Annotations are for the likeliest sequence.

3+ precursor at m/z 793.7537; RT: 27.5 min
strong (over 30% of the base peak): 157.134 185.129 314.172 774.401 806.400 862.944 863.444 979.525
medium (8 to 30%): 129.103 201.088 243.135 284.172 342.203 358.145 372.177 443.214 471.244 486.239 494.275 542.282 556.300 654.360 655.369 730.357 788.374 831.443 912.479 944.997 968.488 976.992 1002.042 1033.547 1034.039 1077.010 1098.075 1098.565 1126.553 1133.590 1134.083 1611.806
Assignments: y1-18 (129.103), a2 (157.134), b2 (185.129), AE internal (201.088), EL internal (243.135), y2 (284.172), b3 (314.172), LEV internal (342.203), PME internal (358.145), ELE internal (372.177), AELE internal (443.214), ELEV internal (471.244), PMEK internal (486.239), b5 (556.300), y5 (654.360), b6 (655.369), y13-64^2 (774.401), y13^2 (806.400), y14^2 (862.944), b15^2 (863.444), y15^2 (912.479), y16-64^2 (944.997), y16-17^2 (968.488), y16^2 (976.992), y8 (979.525), y17^2 (1033.547), y18^2 (1098.075), y9 (1126.553), y19^2 (1133.590), y19^2 M+1 (1134.083), y13 (1611.806)
Call: IAELEVLPMEKM(ox)PEVIQEHK
Posterior probability: 95%
Other possibilities: IAELEVLPM(ox)EKMPEVIQEHK [5%]
PTMs: oxidation on M12
Formula: C105H175N25O33S2
Monoisotopic mass: 2378.2226 Da
Intensity explained: 86%
Cleavages seen: 11 of 19
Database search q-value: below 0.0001
Order taken from the database: P8-K11, P13-V15, I16-E18, H19-K20

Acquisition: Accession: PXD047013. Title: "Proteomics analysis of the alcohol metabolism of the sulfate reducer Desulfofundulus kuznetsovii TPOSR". The specimen is from Desulfofundulus sp. TPOSR. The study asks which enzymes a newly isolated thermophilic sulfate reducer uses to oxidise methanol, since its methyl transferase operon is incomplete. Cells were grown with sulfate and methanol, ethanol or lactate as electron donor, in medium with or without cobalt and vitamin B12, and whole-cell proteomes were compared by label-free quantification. Sample conditions: strain: TPOSR (DSM 110707); genome: GCF_011393055.1; material: cells; treatment: lactate (20 mM) as electron donor; time: mid-exponential phase. Proteolysis was carried out with trypsin. The spectra come from Orbitrap Exploris 480, and fragmentation was by HCD.